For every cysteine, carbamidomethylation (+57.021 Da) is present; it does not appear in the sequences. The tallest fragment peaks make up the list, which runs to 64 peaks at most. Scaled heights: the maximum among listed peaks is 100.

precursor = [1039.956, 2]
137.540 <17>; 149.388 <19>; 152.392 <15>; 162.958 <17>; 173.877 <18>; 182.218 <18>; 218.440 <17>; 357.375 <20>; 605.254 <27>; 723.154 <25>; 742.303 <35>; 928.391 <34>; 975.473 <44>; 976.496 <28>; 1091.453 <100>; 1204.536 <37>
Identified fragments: 605.254 y5, 742.303 y6 +H, 928.391 y7 +W, 1091.453 y8 +Y, 1204.536 y9 +L
First choice: LDSNSETQLYWHDNNDK [0.90]
Modified residues: none
Backbone bonds with an ion: 5 of 16
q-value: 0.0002
Protein's organism: Trichoplusia ni
Precursor neutral mass: 2077.897 Da
Stretches of unproven order: L1-Q8, D13-K17

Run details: The study covers Spodoptera frugiperda and Trichoplusia ni. Experimental condition: strain: High Five; material: cells; extract: tryptic peptides, high pH reversed-phase prefractionated; method: MaxQuant Andromeda peak list, HCD FTMS. Digestion enzyme: trypsin. These are deconvoluted peaks, so an ion of higher charge, the precursor included, can appear at its 1+ m/z.